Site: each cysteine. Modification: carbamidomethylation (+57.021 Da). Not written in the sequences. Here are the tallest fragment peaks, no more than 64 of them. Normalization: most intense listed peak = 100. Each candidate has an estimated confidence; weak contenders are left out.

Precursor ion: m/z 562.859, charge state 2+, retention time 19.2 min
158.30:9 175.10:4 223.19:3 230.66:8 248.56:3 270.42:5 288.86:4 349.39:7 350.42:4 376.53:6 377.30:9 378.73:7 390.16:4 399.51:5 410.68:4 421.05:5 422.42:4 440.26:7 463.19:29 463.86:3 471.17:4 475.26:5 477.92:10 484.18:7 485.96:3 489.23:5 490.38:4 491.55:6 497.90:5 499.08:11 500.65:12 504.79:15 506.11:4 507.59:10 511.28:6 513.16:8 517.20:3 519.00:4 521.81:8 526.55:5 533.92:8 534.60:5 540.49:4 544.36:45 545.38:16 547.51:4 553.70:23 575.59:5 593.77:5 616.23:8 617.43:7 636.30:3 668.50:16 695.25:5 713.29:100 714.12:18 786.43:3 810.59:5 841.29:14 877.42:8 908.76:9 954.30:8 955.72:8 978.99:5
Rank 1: VAIKPPASITK
Confidence: 0.99
Intensity explained: 32%
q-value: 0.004
From protein: Chorismate synthase (aroC, A0A2T5IN05)
Residues: 301-311
Organism: Trichococcus patagoniensis
Precursor neutral mass: 1123.703 Da
Residues whose order the peaks leave open: P6-I9, T10-K11
Matched peaks: 616.23 [y6], 713.29 [y7], 841.29 [y8], 477.92 [y9^2], 513.16 [y10^2], 877.42 [b9], 695.25 [y7-H2O], 553.70 [prec-H2O^2], 714.12 [y7 iso1]

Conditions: Sampled organism(s): Trichococcus patagoniensis. Sample details: strain: DSM 18806T; material: cells; treatment: growth at 0 °C; extract: French press lysate, in-gel tryptic digest; fraction: gel slice c. For digestion, trypsin was used. Instrument: LTQ Orbitrap (fragmentation by CID). MS2 resolution: low (0.5 m/z tolerance).